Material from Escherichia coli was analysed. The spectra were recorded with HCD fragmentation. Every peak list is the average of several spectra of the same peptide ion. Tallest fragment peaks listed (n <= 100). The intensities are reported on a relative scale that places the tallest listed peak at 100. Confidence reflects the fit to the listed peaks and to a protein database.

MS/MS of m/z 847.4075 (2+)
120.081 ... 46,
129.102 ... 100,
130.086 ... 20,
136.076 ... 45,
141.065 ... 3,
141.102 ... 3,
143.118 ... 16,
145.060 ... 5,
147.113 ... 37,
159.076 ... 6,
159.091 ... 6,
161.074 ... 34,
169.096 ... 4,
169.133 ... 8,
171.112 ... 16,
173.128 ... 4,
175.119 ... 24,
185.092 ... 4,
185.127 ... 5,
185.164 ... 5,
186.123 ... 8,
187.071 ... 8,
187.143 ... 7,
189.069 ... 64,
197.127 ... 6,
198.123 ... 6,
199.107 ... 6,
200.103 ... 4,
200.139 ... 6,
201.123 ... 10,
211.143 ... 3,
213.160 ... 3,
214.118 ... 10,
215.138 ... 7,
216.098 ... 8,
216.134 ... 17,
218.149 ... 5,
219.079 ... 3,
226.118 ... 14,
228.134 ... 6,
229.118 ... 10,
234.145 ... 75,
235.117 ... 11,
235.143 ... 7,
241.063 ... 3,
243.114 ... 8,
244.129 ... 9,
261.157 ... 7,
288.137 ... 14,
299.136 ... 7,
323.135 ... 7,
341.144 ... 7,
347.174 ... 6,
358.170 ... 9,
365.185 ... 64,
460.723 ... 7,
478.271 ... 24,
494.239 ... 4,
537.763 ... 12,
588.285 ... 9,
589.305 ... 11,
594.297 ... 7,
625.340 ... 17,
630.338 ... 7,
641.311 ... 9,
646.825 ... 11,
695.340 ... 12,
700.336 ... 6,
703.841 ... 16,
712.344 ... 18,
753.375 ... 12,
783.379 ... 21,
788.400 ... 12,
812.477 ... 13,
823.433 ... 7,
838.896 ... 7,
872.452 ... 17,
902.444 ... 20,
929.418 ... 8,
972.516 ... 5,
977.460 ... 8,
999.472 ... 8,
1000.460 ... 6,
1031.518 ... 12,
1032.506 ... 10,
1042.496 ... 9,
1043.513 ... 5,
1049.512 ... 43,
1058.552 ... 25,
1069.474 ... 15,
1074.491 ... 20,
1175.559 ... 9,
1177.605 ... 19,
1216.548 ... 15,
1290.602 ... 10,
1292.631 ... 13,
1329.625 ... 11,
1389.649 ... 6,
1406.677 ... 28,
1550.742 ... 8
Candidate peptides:
1. GMVNN(+0.98)KFNYFIMSK: 98%
Calculated monoisotopic mass: 1692.8004 Da | Taxon: Escherichia coli
Fragment matches: 129.102 is y1-18 | 234.145 is y2 | 189.069 is b2 | 365.185 is y3 | 120.081 is F immonium | 136.076 is Y immonium | 1049.512 is y8 | 147.113 is y1 | 161.074 is a2 | 1406.677 is y11 | 478.271 is y4 | 902.444 is y7 | 130.086 is y1-17 | 1177.605 is y9 | 216.134 is y2-18 | 625.340 is y5 | 703.841 is y11^2 | 1216.548 is b10 | 1069.474 is b9 | 288.137 is b3 | 1292.631 is y10 | 753.375 is y12^2 | 788.400 is y6 | 589.305 is y9^2 | 646.825 is y10^2 | 1329.625 is b11 | 214.118 is internal VN | 244.129 is internal N(+0.98)K | 358.170 is internal NN(+0.98)K | 186.123 is internal VN-28 | 838.896 is precursor-17^2 | 261.157 is internal FI | 347.174 is y3-18 | 1389.649 is y11-17 | 219.079 is internal MS